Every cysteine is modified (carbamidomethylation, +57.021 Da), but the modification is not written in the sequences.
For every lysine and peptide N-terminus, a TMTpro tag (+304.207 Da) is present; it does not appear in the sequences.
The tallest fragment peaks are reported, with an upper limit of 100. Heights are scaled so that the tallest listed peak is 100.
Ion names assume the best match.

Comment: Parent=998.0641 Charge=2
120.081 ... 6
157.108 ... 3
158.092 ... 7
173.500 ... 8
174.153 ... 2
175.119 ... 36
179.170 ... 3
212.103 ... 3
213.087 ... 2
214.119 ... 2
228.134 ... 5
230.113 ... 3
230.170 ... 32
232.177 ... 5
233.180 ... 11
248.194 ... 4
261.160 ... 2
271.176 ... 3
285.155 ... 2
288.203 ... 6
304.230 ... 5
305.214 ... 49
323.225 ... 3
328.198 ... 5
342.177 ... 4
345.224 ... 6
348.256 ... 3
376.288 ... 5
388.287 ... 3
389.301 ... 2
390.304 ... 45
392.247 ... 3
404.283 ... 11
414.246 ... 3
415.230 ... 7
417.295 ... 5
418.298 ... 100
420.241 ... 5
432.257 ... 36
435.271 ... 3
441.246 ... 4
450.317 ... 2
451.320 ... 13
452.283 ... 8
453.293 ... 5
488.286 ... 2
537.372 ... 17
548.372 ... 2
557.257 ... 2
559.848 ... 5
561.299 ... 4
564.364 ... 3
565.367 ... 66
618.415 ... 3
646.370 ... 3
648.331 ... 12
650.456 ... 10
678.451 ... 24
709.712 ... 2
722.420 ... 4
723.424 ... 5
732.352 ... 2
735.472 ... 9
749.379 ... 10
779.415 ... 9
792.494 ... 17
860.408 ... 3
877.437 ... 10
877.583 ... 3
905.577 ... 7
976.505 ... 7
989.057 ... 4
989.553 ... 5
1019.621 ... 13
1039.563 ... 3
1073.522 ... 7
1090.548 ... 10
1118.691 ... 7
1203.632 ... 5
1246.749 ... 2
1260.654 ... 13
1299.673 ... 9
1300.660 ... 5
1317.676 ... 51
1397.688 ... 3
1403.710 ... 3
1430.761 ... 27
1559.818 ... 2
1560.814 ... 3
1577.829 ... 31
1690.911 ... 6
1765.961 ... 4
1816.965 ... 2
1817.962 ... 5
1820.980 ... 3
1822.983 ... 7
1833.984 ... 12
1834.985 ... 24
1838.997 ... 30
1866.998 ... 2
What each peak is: imm. F 120.08; y1-H2O 157.11; y1-NH3 158.09; y1 175.12; internal QT-H2O 212.10; internal NV 214.12; internal LN 228.13; internal QT 230.11; internal FI 261.16; y2-NH3 271.18; internal GLN 285.16; y2 288.20; cleaved tag 305.21; y3-NH3 328.20; internal NVQ 342.18; y3 345.22; a1 390.30; y4-H2O 414.25; y4-NH3 415.23; b1 418.30; y4 432.26; a2 537.37; y5 561.30; b2 565.37; y6 648.33; a3 650.46; b3 678.45; y7-NH3 732.35; b4 735.47; y7 749.38; b5 792.49; y8-NH3 860.41; y8 877.44; a6 877.58; b6 905.58; y9 976.51; parent-H2O^2 989.06; parent-NH3^2 989.55; b7 1019.62; y10-NH3 1073.52; y10 1090.55; b8 1118.69; y11 1203.63; b9 1246.75; y12 1260.65; y13-H2O 1299.67; y13-NH3 1300.66; y13 1317.68; y14 1430.76; y15-H2O 1559.82; y15-NH3 1560.81; y15 1577.83; b14-NH3 1690.91
Assignment: LFIGGLNVQTSESGLR
Certainty: 0.99
Calculated mass: 1994.1121 Da; Mass error: +0.8 ppm; Matched intensity: 72%; Bonds covered: 15 of 15; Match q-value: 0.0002; Protein's organism: Rattus norvegicus; Precursor neutral mass: 1994.114 Da

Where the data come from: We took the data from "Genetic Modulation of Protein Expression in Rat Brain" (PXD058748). The sample is from Rattus norvegicus. Conditions of this sample: material: whole brain. Peptides were generated by digestion with trypsin. Instrument: Orbitrap Fusion (fragmentation by HCD).